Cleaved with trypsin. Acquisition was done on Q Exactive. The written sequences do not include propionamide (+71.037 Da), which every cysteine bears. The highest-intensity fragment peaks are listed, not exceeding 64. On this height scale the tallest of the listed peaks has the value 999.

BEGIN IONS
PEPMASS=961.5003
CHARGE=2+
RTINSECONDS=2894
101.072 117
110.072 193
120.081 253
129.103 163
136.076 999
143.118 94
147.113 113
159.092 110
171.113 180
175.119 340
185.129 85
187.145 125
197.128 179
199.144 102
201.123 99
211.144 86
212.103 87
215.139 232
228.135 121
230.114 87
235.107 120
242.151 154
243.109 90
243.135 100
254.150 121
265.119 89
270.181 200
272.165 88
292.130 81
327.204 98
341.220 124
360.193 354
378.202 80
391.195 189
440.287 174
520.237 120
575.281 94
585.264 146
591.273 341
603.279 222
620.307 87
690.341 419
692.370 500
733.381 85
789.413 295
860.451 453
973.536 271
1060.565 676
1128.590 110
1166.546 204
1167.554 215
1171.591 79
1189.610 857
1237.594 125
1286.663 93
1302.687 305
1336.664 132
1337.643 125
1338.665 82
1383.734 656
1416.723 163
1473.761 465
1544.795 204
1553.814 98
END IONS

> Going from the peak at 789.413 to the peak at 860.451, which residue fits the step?
The spacing of 71.038 matches alanine (A), whose residue mass is 71.037.

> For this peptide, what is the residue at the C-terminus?
R, arginine.

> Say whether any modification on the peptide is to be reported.
No, there is none to report.

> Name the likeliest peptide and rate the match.
LTYAGNLESLAVVAESER [firm]

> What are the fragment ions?
136.076 -> imm(Y) | 143.118 -> int AV-28 | 171.113 -> int AV | 175.119 -> y1 | 185.129 -> int LA | 187.145 -> a2 | 197.128 -> b2-18 | 199.144 -> int VV | 201.123 -> int SL | 215.139 -> b2 | 228.135 -> int NL | 235.107 -> int YA | 243.109 -> int AGN | 243.135 -> int LE | 265.119 -> int TY | 270.181 -> int AVV | 292.130 -> int YAG | 341.220 -> int AVVA | 360.193 -> b3-18 | 378.202 -> b3 | 391.195 -> y3 | 520.237 -> y4 | 591.273 -> y5 | 603.279 -> b6-17 | 620.307 -> b6 | 690.341 -> y6 | 733.381 -> b7 | 789.413 -> y7 | 860.451 -> y8 | 973.536 -> y9 | 1060.565 -> y10 | 1171.591 -> y11-18 | 1189.610 -> y11 | 1302.687 -> y12 | 1416.723 -> y13 | 1473.761 -> y14 | 1544.795 -> y15